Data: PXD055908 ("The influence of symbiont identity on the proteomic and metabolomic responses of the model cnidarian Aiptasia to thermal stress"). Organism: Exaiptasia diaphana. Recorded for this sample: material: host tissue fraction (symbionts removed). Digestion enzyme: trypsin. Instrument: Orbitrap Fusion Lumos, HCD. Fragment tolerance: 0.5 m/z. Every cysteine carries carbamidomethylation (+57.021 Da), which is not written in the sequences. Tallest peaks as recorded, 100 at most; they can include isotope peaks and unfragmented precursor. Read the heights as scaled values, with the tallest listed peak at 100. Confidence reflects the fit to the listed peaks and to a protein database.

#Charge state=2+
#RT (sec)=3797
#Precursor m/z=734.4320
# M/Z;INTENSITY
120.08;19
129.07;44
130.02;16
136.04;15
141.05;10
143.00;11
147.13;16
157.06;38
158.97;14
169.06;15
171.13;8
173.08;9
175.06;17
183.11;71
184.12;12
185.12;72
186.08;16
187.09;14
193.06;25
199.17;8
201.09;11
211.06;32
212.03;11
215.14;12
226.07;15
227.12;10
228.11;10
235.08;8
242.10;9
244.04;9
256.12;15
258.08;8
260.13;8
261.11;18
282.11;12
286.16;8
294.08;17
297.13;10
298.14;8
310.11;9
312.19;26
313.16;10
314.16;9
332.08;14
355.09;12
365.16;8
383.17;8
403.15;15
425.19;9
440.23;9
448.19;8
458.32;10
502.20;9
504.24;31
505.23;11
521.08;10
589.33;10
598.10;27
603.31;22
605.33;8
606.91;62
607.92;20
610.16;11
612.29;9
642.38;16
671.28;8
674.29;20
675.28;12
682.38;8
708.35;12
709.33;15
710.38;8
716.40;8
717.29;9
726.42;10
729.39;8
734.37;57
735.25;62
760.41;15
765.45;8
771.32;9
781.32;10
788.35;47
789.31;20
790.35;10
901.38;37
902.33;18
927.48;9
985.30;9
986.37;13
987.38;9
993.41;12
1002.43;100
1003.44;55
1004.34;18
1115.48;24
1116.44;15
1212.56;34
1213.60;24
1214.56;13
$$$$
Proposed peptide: ALAPITLNAVTAANK, 0.99
PTMs: none; Elemental formula: C65H114N18O20; Explained intensity: 44%; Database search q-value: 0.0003; Measured neutral mass: 1466.849 Da
Peaks accounted for:
129.07: y1-H2O
147.13: y1
157.06: a2
185.12: b2
228.11: a3
244.04: y2-NH3
256.12: b3
261.11: y2
332.08: y3
403.15: y4
448.19: b5-H2O
504.24: y5
505.23: y5 isotope
603.31: y6
606.91: y12^2
642.38: y13^2
674.29: y7
771.32: y8-NH3
788.35: y8
789.31: y8 isotope
901.38: y9
902.33: y9 isotope
1002.43: y10
1003.44: y10 isotope
1115.48: y11
1116.44: y11 isotope
1212.56: y12
1213.60: y12 isotope